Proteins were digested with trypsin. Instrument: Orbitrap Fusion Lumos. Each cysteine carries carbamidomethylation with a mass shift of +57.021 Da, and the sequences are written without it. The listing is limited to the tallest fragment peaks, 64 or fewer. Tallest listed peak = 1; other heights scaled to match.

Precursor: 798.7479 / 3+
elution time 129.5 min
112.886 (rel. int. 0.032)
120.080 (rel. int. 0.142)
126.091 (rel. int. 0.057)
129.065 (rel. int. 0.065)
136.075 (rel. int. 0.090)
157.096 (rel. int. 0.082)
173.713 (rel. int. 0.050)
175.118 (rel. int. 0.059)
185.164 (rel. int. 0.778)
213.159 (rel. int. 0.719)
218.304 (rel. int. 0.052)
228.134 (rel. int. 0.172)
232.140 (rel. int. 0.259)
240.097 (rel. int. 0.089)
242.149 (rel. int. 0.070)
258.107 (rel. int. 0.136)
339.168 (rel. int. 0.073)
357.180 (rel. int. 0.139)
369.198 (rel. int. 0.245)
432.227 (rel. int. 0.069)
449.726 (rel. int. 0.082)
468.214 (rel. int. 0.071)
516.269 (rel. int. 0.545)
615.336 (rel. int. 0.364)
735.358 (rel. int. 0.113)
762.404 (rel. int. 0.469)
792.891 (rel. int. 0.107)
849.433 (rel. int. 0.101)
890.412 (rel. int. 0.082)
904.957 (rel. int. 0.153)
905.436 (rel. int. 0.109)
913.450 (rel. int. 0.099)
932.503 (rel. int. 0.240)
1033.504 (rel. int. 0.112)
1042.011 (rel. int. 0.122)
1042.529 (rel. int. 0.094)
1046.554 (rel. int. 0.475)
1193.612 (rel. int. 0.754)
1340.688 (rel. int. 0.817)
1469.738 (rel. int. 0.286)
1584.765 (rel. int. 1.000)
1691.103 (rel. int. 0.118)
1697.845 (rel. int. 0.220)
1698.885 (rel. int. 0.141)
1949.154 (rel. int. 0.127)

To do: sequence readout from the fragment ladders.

Precursor m/z 798.7479, charge 3+, neutral mass 2393.222 Da.

For the y series, read from the C-terminus and start from water plus a proton (19.018):
y1 175.118: +156.100 = R
y2 232.140: +57.022 = G
y3 369.198: +137.058 = H
y4 516.269: +147.071 = F
y5 615.336: +99.067 = V
y6 762.404: +147.068 = F
y ion 932.503: +170.099 = a gap (could be A + V, or G + L/I, in either order)
y ion 1046.554: +114.051 = N
y ion 1193.612: +147.058 = F
y ion 1340.688: +147.076 = F
y ion 1469.738: +129.050 = E
y ion 1584.765: +115.027 = D
y ion 1697.845: +113.080 = L/I
The last y ion falls 696.38 short of MH+, which corresponds to a gap (residues unknown)

These steps get as far as (696.38 Da)LDEFFN(170.099 Da)FVFHGR, leaving the gaps open. Leu and Ile weigh the same, so both are written L.

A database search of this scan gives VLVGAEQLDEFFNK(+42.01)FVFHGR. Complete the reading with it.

696.38: VLVGAEQ, 696.381 by calculation
170.099: K(+42.01), 170.106 by calculation
Its calculated mass is 2393.217 Da, and the precursor gives 2393.222.

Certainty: probable, 90%
Fragment ions:
y12+ 1584.765
y10+ 1340.688
a2+ 185.164
y9+ 1193.612
b2+ 213.159
y4+ 516.269
y8+ 1046.554
y6+ 762.404
y5+ 615.336
y11+ 1469.738
y2+ 232.140
y3+ 369.198
y7+ 932.503
y13+ 1697.845
int. VGA 228.134
y14-NH3++ 904.957
imm. F 120.080
int. EQ 258.107
y17++ 1042.011
y11++ 735.358
y17-NH3++ 1033.504
y12++ 792.891
y13++ 849.433
y14++ 913.450
int. EQ-H2O 240.097
int. VG 157.096
int. QL 242.149
int. GA 129.065
y1+ 175.118
imm. K(ac)-NH3 126.091